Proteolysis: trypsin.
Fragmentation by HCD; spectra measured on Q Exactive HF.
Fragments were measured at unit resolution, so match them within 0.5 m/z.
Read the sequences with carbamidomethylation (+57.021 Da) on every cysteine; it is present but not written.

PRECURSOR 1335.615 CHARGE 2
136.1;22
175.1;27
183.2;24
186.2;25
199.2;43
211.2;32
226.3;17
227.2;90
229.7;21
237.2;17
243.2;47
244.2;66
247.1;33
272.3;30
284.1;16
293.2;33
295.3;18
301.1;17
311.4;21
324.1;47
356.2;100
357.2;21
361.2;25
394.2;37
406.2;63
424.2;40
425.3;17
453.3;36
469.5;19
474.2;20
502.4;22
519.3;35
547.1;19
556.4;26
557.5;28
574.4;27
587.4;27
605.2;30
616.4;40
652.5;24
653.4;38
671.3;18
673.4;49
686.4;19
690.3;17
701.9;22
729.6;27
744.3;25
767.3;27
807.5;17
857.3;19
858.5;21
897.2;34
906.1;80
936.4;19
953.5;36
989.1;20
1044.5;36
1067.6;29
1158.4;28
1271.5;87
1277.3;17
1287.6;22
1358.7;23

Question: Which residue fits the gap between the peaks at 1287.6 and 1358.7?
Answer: Taking the difference yields 71.1, in agreement with alanine (A), residue mass 71.0.

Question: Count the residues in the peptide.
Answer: Its length is 24 residues.

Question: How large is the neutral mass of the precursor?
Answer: Neutral mass = 2 × (m/z − 1.00728) = 2669.215 Da.

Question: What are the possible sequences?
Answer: LLEYMPLPPEEAENGENAGNEEPK
P(correct): 0.99

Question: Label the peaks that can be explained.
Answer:
mz,ion
244.2,y2
502.4,y4
616.4,y5
673.4,y6
858.5,y8
1044.5,y10
1287.6,y12
1358.7,y13
857.3,y16 2+
906.1,y17 2+
227.2,b2
356.2,b3
519.3,b4
1067.6,y20-H2O 2+
199.2,a2
744.3,y7 or y14 2+
1158.4,y21 2+ or y11
136.1,immonium Y
357.2,b3 M+1

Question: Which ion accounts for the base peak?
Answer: The signal at m/z 356.2 is annotated b3: the first 3 residues (LLE), charge 1+.

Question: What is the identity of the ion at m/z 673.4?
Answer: You are looking at y6 at m/z 673.4, which corresponds to the last 6 residues (GNEEPK), charge 1+.

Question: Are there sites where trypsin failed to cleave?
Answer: Zero.